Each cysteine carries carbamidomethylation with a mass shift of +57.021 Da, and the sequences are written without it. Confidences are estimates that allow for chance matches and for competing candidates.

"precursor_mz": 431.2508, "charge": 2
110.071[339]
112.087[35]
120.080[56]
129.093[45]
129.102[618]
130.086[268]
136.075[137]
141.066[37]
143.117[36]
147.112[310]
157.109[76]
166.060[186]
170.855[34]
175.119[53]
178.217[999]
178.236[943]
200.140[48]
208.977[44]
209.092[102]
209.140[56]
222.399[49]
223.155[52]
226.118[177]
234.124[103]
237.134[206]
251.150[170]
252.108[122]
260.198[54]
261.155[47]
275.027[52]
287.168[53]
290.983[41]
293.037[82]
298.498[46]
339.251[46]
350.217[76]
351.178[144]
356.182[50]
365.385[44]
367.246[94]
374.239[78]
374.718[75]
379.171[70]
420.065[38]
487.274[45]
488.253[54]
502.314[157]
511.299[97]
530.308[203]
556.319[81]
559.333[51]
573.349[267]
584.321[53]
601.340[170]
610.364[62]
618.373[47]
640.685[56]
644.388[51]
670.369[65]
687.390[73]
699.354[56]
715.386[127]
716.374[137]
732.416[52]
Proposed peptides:
#1 RPIYANK 85%
Mods: none | Theoretical neutral mass: 860.4868 Da | Error: +0.2 ppm | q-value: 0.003 | Measured neutral mass: 860.487 Da | Residues whose order the peaks leave open: R1-I3
Explained peaks:
147.112 y1
261.155 y2
367.246 b3
530.308 b4
601.340 b5
715.386 b6
129.102 y1-H2O
130.086 y1-NH3
237.134 b2-NH3
350.217 b3-NH3
584.321 b5-NH3
339.251 a3
502.314 a4
573.349 a5
687.390 a6
112.087 imm. R-NH3
136.075 imm. Y

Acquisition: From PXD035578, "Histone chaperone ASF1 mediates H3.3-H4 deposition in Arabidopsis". The sample comes from Arabidopsis thaliana. Proteins were subjected to digestion with trypsin. Note that fragmentation was by HCD.